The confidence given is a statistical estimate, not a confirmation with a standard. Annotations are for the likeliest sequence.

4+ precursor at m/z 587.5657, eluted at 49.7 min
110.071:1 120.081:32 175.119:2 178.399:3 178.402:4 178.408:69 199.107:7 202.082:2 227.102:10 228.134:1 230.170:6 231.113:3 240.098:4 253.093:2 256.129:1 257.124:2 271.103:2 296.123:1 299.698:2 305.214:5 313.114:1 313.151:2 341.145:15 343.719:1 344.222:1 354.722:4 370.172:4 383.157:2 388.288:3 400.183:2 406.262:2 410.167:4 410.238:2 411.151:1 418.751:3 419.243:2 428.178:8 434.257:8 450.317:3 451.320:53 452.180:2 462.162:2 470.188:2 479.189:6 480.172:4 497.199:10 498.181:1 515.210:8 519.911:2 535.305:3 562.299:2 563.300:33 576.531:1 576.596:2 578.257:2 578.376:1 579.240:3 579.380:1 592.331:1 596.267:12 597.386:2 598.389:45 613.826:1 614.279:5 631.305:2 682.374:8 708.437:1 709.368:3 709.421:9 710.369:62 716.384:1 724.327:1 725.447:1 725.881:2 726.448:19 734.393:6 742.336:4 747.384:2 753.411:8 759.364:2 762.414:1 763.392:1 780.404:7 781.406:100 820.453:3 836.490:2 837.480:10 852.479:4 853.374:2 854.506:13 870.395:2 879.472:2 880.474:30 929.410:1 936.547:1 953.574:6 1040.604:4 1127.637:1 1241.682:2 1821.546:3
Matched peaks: 120.08 -> imm. F; 199.11 -> int. PE-CO; 202.08 -> int. NS; 227.10 -> int. PE; 228.13 -> int. VQ; 257.12 -> int. QQ; 299.70 -> y(2)++; 305.21 -> cleaved tag; 341.15 -> int. PEN; 406.26 -> a(1)+; 419.24 -> y(4)-NH3++; 428.18 -> int. PENS; 434.26 -> b(1)+; 451.32 -> y(1)+; 515.21 -> int. PENSS; 535.31 -> a(2)+; 563.30 -> b(2)+; 598.39 -> y(2)+; 614.28 -> int. PENSSV; 682.37 -> a(3)+; 708.44 -> y(3)-H2O+; 709.42 -> y(3)-NH3+; 710.37 -> b(3)+; 725.88 -> y(10)-NH3++; 726.45 -> y(3)+; 734.39 -> y(10)++; 753.41 -> a(4)+; 763.39 -> b(4)-H2O+; 781.41 -> b(4)+; 836.49 -> y(4)-H2O+; 837.48 -> y(4)-NH3+; 852.48 -> a(5)+; 854.51 -> y(4)+; 880.47 -> b(5)+; 936.55 -> y(5)-NH3+; 953.57 -> y(5)+; 1040.60 -> y(6)+; 1127.64 -> y(7)+; 1241.68 -> y(8)+
Best hit: (tmtpro)-EEFAVPENSSVQQFK(tmtpro)
Probability: 0.99
Formula: C93[13C]14H165N21[15N]4O33 | Precursor error: -0.7 ppm | Share of listed intensity explained: 70% | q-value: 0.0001 | Residues the ladder does not order: P6-E7

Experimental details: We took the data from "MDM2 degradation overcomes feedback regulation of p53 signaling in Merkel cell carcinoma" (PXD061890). The sample derives from Homo sapiens. Protease for the digest: trypsin. Instrument and fragmentation method: Orbitrap Fusion Lumos, HCD.